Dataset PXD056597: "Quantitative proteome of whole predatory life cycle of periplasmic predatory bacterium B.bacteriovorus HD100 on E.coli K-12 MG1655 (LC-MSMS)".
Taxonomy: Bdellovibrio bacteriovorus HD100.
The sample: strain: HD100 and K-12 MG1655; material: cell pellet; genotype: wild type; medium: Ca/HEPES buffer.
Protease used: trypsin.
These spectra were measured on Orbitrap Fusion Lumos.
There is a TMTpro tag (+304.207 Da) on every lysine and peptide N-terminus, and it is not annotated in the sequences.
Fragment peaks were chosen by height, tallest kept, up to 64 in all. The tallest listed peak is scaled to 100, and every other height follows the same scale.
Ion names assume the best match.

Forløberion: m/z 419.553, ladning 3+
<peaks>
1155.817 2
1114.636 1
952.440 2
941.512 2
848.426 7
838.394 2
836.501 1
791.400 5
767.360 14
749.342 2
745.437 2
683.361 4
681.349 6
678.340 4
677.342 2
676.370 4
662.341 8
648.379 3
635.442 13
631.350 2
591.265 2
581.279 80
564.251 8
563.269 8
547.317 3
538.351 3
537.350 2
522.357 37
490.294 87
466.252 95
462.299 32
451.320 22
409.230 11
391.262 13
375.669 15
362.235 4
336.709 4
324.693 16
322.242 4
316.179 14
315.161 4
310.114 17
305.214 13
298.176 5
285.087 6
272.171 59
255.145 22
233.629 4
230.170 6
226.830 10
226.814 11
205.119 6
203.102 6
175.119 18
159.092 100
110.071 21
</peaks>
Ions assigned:
m/z 175.119: y1 +R
m/z 272.171: y2 +P
m/z 409.230: y3 +H
m/z 205.119: y3^2
m/z 466.252: y4 +G
m/z 233.629: y4^2
m/z 581.279: y5 +D
m/z 767.360: y6 +W
m/z 838.394: y7 +A
m/z 490.294: b2 +NA
m/z 676.370: b3 +W
m/z 791.400: b4 +D
m/z 848.426: b5 +G
m/z 255.145: y2-NH3
m/z 563.269: y5-H2O
m/z 564.251: y5-NH3
m/z 749.342: y6-H2O
m/z 375.669: y6-NH3^2
m/z 391.262: a1
m/z 462.299: a2
m/z 648.379: a3
m/z 310.114: DGH internal
m/z 110.071: immonium H
m/z 159.092: immonium W
m/z 305.214: intact tag
Top candidate: NAWDGHPR
Estimated probability: 0.99
Mods: only the fixed ones
Matched intensity: 76%
Protein match: NadR/Ttd14 AAA domain-containing protein (Bd2390, Q6MKJ8)
Residues the ladder does not order: none